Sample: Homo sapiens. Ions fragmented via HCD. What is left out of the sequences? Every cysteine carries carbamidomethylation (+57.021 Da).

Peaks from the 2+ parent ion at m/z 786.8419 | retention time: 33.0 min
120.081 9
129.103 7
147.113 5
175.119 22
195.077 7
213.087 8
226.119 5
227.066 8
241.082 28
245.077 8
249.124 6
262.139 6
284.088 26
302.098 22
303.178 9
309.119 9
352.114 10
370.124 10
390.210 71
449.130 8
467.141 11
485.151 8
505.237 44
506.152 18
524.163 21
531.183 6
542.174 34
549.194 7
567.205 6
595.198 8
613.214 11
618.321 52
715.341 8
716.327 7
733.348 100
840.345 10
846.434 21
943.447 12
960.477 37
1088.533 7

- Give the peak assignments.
  175.12 -> y1+, 303.18 -> y2+, 390.21 -> y3+, 505.24 -> y4+, 618.32 -> y5+, 733.35 -> y6+, 846.43 -> y7+, 960.48 -> y8+, 1088.53 -> y10+, 241.08 -> b2+, 370.12 -> b3+, 485.15 -> b4+, 542.17 -> b5+, 613.21 -> b6+, 840.35 -> b8+, 715.34 -> y6-H2O+, 716.33 -> y6-NH3+, 943.45 -> y8-NH3+, 352.11 -> b3-H2O+, 467.14 -> b4-H2O+, 524.16 -> b5-H2O+, 595.20 -> b6-H2O+, 213.09 -> a2+, 227.07 -> internal-ED-H2O, 245.08 -> internal-ED, 284.09 -> internal-EDG-H2O, 302.10 -> internal-EDG

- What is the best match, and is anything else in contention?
  (-17.03)-QEEDGANIDLDSQR
Conf.: near certain, 99%
Also possible: n/a